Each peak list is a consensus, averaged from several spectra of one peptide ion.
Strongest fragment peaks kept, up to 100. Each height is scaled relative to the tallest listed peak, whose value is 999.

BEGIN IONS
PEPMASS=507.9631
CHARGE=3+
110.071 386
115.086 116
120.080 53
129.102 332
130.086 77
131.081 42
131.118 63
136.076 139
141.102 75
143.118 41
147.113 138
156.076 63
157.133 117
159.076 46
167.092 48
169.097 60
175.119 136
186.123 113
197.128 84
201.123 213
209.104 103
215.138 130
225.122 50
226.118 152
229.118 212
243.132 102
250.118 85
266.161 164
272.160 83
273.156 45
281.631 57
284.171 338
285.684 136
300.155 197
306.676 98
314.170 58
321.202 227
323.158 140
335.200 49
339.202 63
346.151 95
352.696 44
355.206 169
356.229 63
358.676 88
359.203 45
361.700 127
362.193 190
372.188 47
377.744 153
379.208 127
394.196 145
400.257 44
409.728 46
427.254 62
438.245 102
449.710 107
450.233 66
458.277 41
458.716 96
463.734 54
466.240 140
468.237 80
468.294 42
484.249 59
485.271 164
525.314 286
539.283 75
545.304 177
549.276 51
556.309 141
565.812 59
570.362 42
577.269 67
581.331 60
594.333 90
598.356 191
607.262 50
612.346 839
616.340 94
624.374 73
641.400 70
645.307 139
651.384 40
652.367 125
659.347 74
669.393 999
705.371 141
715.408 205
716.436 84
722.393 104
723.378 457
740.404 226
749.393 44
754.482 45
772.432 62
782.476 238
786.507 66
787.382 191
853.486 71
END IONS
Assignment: (cam)-LGKELALQSGLAHK, tentative, 45%; LGK(cam)ELALQSGLAHK, tentative, 45%; LGKE(cam)LALQSGLAHK, doubtful, 5%
Same sequence; the site is what is uncertain.
Protein's organism: Escherichia coli
Peak labels under the best match:
imm H 110.071
y1-H2O 129.102
y1-NH3 130.086
a1 143.118
y1 147.113
internal GK 186.123
internal AH 209.104
internal EL-CO 215.138
internal EL-H2O 225.122
internal EL 243.132
y2-H2O 266.161
y2 284.171
y6++ 306.676
internal ELA 314.170
b6++ 335.200
b3-NH3 339.202
y3 355.206
b3 356.229
y7-H2O++ 361.700
y7-NH3++ 362.193
internal GLAH 379.208
internal ELAL 427.254
y4 468.294
b4 485.271
y5 525.314
a5 570.362
b5-NH3 581.331
y6-H2O 594.333
b5 598.356
y6 612.346
a6 641.400
b6-H2O 651.384
b6-NH3 652.367
b6 669.393
y7-H2O 722.393
y7-NH3 723.378
y7 740.404
a7 754.482
b7 782.476
y8 853.486

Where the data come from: The specimen is from Escherichia coli. Dissociation method: HCD.